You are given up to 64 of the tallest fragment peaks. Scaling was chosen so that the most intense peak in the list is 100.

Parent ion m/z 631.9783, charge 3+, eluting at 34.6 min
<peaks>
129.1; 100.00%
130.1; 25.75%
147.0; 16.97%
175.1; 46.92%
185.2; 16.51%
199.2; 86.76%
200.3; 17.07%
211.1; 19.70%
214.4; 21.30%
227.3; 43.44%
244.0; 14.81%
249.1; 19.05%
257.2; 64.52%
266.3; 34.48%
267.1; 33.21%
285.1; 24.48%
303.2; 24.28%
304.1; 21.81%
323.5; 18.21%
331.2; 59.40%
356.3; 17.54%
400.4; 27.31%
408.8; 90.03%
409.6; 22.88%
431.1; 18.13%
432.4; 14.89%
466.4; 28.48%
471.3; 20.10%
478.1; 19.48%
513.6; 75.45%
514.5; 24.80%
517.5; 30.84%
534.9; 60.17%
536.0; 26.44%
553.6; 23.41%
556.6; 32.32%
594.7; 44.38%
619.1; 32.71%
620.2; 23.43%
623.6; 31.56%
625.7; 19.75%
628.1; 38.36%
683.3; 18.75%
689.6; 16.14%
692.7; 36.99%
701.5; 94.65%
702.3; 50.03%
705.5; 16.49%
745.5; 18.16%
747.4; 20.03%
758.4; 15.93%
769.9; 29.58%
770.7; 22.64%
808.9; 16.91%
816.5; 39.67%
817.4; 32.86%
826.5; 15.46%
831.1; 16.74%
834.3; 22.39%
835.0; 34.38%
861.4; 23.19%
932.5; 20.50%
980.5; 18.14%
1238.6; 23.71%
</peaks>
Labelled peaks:
701.5  y12^2
408.8  y7^2
199.2  a2
513.6  y13^3
534.9  y9^2
331.2  y2
175.1  y1
594.7  y15^3
227.3  b2
816.5  y7
628.1  y11^2
266.3  y4^2
556.6  y14^3
769.9  y13^2
466.4  y8^2
834.3  y14^2
356.3  b3
826.5  b7
Proposed peptide: LLEHFADHDGLDEARR, 0.99
Modifications: none; Formula: C81H124N26O27; Share of listed intensity explained: 42%; Precursor neutral mass: 1892.913 Da

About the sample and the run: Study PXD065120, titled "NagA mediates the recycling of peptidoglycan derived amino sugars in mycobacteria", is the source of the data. Organism(s): Mycolicibacterium smegmatis. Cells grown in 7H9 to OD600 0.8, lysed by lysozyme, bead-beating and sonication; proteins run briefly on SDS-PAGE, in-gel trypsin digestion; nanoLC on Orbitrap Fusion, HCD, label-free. Experimental condition: material: whole cells; medium: Middlebrook 7H9; time: mid-exponential phase (OD600 0.8); genotype: wild type. The proteins underwent trypsin digestion. The measurements were made on Orbitrap Fusion. MS2 resolution: low (0.5 m/z tolerance).